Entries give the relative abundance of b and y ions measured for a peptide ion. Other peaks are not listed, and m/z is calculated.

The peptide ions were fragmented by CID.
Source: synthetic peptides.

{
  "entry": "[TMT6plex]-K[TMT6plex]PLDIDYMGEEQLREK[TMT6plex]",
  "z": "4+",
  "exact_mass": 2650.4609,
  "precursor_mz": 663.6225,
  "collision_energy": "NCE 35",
  "ms2": {"294.218": [0.13, "b1^2"],"301.526": [0.01, "y5^3"],"331.213": [0.02, "y3^2"],"376.276": [0.15, "y1"],"387.755": [0.02, "y4^2"],"399.286": [0.05, "b3^2"],"451.785": [0.16, "y5^2"],"456.800": [1.00, "b4^2"],"504.596": [0.03, "y10^3"],"505.318": [0.11, "y2"],"513.342": [0.07, "b5^2"],"516.306": [0.20, "y6^2"],"542.938": [0.02, "y11^3"],"570.855": [0.63, "b6^2"],"580.827": [0.02, "y7^2"],"587.428": [0.14, "b1"],"609.338": [0.10, "y8^2"],"618.975": [0.03, "y13^3"],"652.387": [0.17, "b7^2"],"674.858": [0.09, "y9^2"],"684.481": [0.02, "b2"],"689.021": [0.06, "y15^3"],"716.391": [0.05, "b14^3"],"717.907": [0.07, "b8^2"],"746.418": [0.09, "b9^2"],"756.390": [0.73, "y10^2"],"774.503": [0.01, "y4"],"797.565": [0.04, "b3"],"810.939": [0.27, "b10^2"],"813.903": [0.21, "y11^2"],"870.445": [0.34, "y12^2"],"875.460": [0.11, "b11^2"],"902.562": [0.01, "y5"],"912.592": [0.02, "b4"],"927.959": [0.08, "y13^2"],"939.490": [0.05, "b12^2"],"984.501": [0.04, "y14^2"],"996.032": [0.02, "b13^2"],"1031.605": [0.01, "y6"],"1033.027": [0.29, "y15^2"],"1140.703": [0.01, "b6"],"1160.647": [0.01, "y7"],"1217.669": [0.01, "y8"]}
}

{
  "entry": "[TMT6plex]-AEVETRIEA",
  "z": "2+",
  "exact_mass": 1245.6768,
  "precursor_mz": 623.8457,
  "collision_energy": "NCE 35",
  "ms2": {"301.207": [0.06, "b1"],"430.250": [0.20, "b2"],"458.258": [0.30, "b6^2"],"488.283": [0.02, "y4"],"514.801": [0.11, "b7^2"],"529.318": [0.18, "b3"],"579.322": [0.56, "b8^2"],"589.330": [1.00, "y5"],"658.361": [0.96, "b4"],"718.373": [0.04, "y6"],"759.409": [0.06, "b5"],"817.441": [0.19, "y7"],"946.484": [0.12, "y8"]}
}

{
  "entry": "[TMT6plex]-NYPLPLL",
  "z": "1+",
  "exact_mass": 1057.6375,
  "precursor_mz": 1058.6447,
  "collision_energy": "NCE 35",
  "ms2": {"342.239": [0.09, "y3"],"344.213": [0.33, "b1"],"455.323": [0.05, "y4"],"507.276": [0.96, "b2"],"552.376": [0.06, "y5"],"604.329": [0.27, "b3"],"715.439": [0.08, "y6"],"717.413": [1.00, "b4"],"814.466": [0.07, "b5"],"927.550": [0.34, "b6"]}
}

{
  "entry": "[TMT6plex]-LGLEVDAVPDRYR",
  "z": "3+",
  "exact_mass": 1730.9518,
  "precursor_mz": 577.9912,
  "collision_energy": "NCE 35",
  "ms2": {"175.119": [0.07, "y1"],"247.645": [0.51, "y3^2"],"338.182": [0.09, "y2"],"343.254": [0.10, "b1"],"353.685": [0.51, "y5^2"],"400.276": [0.01, "b2"],"403.219": [0.09, "y6^2"],"438.738": [1.00, "y7^2"],"494.283": [0.10, "y3"],"496.251": [0.07, "y8^2"],"513.360": [0.07, "b3"],"545.786": [0.49, "y9^2"],"609.310": [0.02, "y4"],"610.307": [0.02, "y10^2"],"642.402": [0.41, "b4"],"666.849": [0.05, "y11^2"],"695.360": [0.17, "y12^2"],"697.896": [0.09, "b11^2"],"706.363": [0.21, "y5"],"741.471": [0.09, "b5"],"779.427": [0.16, "b12^2"],"805.432": [0.02, "y6"],"856.498": [0.89, "b6"],"876.469": [0.04, "y7"],"927.535": [0.22, "b7"],"1026.603": [0.09, "b8"],"1238.683": [0.07, "b10"]}
}